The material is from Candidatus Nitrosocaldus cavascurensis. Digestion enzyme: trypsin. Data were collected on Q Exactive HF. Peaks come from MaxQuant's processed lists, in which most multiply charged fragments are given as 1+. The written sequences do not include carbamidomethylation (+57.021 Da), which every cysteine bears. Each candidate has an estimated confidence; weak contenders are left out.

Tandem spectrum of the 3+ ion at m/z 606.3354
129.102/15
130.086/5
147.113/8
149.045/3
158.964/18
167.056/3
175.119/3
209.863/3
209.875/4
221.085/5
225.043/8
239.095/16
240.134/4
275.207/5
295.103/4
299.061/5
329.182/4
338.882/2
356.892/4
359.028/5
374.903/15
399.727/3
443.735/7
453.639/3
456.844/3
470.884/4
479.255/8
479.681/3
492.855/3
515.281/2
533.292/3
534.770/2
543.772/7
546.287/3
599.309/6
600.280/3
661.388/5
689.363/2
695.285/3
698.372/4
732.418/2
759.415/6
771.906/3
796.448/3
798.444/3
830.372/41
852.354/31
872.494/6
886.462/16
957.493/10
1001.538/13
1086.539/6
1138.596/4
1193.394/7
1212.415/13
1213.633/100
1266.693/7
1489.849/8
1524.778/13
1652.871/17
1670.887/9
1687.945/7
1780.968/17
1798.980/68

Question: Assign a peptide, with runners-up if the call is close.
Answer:
  EPTPRPVIEHKEEKK (confidence 99%)

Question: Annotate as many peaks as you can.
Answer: 129.102 y1-H2O, 130.086 y1-NH3, 147.113 y1, 275.207 y2, 399.727 y6²⁺, 515.281 y4-H2O, 533.292 y4, 661.388 y5, 698.372 b12-H2O²⁺, 759.415 b7-H2O, 771.906 b13²⁺, 798.444 y6, 872.494 b8-H2O, 1001.538 b9-H2O, 1138.596 b10-H2O, 1266.693 b11-H2O, 1489.849 y12, 1524.778 b13-H2O, 1652.871 b14-H2O, 1670.887 b14, 1687.945 y14

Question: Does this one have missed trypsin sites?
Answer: 2, after K11 and K14.

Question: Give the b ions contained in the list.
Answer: b13 and b14.

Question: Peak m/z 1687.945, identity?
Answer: The identity of the m/z 1687.945 peak is y14: the last 14 residues (PTPRPVIEHKEEKK), charge 1+.

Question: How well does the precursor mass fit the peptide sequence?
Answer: The m/z should be 606.3354 in theory, so the error is 0.0 ppm.